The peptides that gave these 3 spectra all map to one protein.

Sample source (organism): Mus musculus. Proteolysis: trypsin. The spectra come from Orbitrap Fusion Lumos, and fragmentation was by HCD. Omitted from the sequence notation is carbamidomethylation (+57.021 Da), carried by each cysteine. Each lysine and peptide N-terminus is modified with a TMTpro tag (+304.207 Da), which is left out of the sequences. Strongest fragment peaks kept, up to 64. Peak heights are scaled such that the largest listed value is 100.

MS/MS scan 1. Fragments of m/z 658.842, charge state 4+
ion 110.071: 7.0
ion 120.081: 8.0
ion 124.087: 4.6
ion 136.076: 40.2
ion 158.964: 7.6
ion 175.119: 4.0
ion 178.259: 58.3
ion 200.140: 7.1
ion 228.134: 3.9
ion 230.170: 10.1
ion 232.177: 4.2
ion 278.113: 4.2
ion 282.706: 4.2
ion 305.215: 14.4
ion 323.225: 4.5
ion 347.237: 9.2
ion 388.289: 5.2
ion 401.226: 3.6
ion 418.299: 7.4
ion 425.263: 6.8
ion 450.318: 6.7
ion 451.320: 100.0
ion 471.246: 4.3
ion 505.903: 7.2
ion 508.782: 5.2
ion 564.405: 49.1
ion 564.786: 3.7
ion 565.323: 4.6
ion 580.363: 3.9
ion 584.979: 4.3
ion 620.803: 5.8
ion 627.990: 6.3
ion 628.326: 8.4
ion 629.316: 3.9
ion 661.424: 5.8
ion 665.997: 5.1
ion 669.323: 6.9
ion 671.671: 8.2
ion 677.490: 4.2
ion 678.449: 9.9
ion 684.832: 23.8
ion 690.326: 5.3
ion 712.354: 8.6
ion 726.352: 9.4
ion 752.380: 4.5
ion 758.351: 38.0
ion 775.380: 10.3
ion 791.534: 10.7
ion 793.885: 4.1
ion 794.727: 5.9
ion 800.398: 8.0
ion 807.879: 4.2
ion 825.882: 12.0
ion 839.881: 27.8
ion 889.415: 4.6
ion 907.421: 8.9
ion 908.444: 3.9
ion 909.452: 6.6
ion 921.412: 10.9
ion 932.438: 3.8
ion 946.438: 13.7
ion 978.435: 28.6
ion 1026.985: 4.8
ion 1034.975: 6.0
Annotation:
ion	m/z
y1 +K	451.320
y2 +L	564.405
y2++	282.706
y3 +L	677.490
y4 +N	791.534
b1 +L	418.299
b7++	620.803
b8++ +Q	684.832
b9++ +M(ox)	758.351
b10++ +Y	839.881
b11++ +Y	921.412
b12++ +N	978.435
b13++ +L	1034.975
internal NL-CO	200.140
internal NL	228.134
internal YN	278.113
imm(F)	120.081
imm(Y)	136.076
tag ion	305.215
Proposed peptide: LFECDRDQM(ox)YYNLLK
Probability: 0.99
Other contenders: nothing close

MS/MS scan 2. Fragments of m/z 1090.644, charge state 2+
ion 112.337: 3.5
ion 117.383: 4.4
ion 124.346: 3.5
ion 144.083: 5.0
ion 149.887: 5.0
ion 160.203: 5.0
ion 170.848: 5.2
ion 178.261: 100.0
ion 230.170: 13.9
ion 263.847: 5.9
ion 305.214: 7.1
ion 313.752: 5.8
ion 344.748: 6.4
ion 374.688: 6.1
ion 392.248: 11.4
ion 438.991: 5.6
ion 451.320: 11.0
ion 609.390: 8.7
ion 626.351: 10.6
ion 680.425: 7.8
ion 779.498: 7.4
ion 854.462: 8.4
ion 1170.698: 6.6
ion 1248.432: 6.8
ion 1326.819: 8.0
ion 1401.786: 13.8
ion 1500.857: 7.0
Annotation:
ion	m/z
y1 +K	451.320
y3 +SA	609.390
y4 +A	680.425
y5 +V	779.498
y7 +KD	1326.819
b1 +S	392.248
b3 +YA	626.351
b5 +LD	854.462
b7 +KD	1401.786
b8 +V	1500.857
tag ion	305.214
Proposed peptide: SYALDKDVASAK
Probability: 0.99
Other contenders: nothing close

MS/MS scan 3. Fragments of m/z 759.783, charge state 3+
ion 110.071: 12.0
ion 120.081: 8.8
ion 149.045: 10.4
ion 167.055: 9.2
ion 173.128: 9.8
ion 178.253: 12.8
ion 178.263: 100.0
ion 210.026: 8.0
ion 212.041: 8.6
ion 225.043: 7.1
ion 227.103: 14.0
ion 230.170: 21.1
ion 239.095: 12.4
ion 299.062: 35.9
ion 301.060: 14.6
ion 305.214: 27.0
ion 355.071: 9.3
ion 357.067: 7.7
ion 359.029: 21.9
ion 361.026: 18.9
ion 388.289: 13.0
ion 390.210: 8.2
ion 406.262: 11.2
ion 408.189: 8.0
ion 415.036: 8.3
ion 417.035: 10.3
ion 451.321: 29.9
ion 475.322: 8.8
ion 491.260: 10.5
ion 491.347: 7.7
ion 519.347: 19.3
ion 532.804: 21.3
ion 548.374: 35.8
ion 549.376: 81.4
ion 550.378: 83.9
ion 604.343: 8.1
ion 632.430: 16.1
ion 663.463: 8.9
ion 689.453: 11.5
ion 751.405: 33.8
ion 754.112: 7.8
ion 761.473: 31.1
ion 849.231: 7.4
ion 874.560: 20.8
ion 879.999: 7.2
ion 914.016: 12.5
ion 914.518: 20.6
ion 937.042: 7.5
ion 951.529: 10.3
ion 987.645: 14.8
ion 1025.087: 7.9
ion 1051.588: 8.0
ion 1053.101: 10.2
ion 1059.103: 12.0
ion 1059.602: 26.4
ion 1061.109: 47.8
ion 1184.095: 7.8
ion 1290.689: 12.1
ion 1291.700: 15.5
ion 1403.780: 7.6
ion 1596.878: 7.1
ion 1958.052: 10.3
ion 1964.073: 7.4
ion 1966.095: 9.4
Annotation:
ion	m/z
y1 +K	451.321
y5	951.529
y6++ +L	532.804
y8 +PE	1290.689
y9 +I	1403.780
y12++ +LEL	879.999
b1 +T	406.262
b2 +L	519.347
b3 +L	632.430
b4 +E	761.473
b5 +L	874.560
b6 +I	987.645
b13++	914.016
a2	491.347
precursor-NH3+++	754.112
tag ion	305.214
b13++ isotope	914.518
y8 isotope	1291.700
Proposed peptide: TLLELIPELRDNDK
Probability: 0.99
Other contenders: nothing close

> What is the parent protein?
Leucine-rich PPR motif-containing protein, mitochondrial (Lrpprc, Q6PB66).

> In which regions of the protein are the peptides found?
LFECDRDQMYYNLLK (948-962), TLLELIPELRDNDK (1304-1317), SYALDKDVASAK (1325-1336).

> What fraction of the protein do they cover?
They account for 41 of the protein's 1392 residues (3%).